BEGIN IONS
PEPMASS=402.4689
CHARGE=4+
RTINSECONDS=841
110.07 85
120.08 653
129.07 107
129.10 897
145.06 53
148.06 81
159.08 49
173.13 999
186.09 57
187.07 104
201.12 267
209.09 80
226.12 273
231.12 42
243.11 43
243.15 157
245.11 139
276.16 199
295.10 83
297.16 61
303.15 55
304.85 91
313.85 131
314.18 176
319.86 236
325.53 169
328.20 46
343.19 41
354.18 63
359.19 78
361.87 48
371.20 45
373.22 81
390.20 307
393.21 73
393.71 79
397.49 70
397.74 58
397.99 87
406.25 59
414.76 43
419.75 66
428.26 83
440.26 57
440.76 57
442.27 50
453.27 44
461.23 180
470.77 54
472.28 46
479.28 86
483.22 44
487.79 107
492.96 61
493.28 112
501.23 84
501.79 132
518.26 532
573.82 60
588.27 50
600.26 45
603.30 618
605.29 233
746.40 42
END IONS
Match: KKGQKVGEFSGANKE (0.99)
Mods: none
Molecular formula: C69H115N21O23
Calculated mass: 1605.8475 Da
Share of listed intensity explained: 48%
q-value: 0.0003
Protein's organism: Homo sapiens
Precursor neutral mass: 1605.846 Da
Stretches of unproven order: G3-Q4, K5-E8
Fragment ions: 129.10 (b2^2); 120.08 (immonium F); 518.26 (y5); 390.20 (y3); 605.29 (y6); 276.16 (y2); 461.23 (y4); 314.18 (internal-KGQ); 243.15 (internal-NK); 501.79 (b9^2); 129.07 (internal-GA); 187.07 (internal-GE); 501.23 (y5-17); 428.26 (b8^2); 148.06 (y1); 419.75 (b8-17^2); 573.82 (b11^2); 186.09 (internal-GQ); 303.15 (y6^2); 145.06 (internal-SG); 442.27 (b4); 159.08 (internal-GE-28); 371.20 (internal-GANK); 243.11 (internal-GAN); 231.12 (y4^2)

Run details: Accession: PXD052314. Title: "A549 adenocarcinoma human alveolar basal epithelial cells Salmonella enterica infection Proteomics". Species in the dataset: Escherichia coli and Homo sapiens. Sample details: strain: A549; material: cells. The experiment did not involve protease digestion of the sample. MS instrument: Orbitrap Exploris 480 | fragmentation: HCD.